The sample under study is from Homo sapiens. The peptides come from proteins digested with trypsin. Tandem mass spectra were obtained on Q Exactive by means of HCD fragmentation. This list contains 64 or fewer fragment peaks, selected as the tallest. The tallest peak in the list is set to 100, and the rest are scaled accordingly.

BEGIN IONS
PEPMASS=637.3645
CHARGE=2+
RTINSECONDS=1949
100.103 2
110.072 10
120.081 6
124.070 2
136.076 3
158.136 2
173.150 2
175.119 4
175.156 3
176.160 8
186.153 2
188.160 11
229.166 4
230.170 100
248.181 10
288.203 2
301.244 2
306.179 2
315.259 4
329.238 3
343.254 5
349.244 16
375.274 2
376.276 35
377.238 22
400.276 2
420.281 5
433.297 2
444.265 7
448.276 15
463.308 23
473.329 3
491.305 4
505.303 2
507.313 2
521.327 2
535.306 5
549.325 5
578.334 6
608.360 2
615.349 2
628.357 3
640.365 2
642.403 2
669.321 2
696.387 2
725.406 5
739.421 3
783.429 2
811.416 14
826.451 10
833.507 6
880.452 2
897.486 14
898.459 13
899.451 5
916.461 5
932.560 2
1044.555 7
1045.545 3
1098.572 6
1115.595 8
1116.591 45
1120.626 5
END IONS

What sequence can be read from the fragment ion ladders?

Precursor at m/z 637.3645 and 2+, hence neutral mass 1272.714 Da.

y series, reading in from the C-terminus, initial value water plus a proton (19.018):
y1 376.276: +357.258 = K(+229.16)
y2 491.305: +115.029 = D
y4 739.421: +248.116 = possibly F + T
y5 826.451: +87.030 = S
y6 897.486: +71.035 = A
Intact peptide (MH+) less the final y ion: 376.24 = F with the terminal +229.16

The b-ion series, read from the N-terminus, with a start of 1.007 (one proton):
b1 377.238: +376.231 = F with the terminal +229.16
b2 448.276: +71.038 = A
b3 535.306: +87.030 = S
b5 783.429: +248.123 = possibly F + T
b6 898.459: +115.030 = D
The last b ion falls 357.25 short of MH+ minus water, which corresponds to K(+229.16)

These steps get as far as [+229.1629]-FAS[248.123 Da]DK[+229.1629], leaving the gaps open.

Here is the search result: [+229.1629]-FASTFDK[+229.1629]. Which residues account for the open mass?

TF weighs 248.116, for the gap of 248.123.
Calculated mass 1272.712 Da; observed 1272.714 Da.

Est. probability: 0.90
Assignments:
376.276 y(1)+
491.305 y(2)+
739.421 y(4)+
826.451 y(5)+
897.486 y(6)+
377.238 b(1)+
448.276 b(2)+
535.306 b(3)+
783.429 b(5)+
898.459 b(6)+
880.452 b(6)-H2O+
349.244 a(1)+
420.281 a(2)+
507.313 a(3)+
628.357 prec-H2O++
120.081 F immonium
230.170 tag ion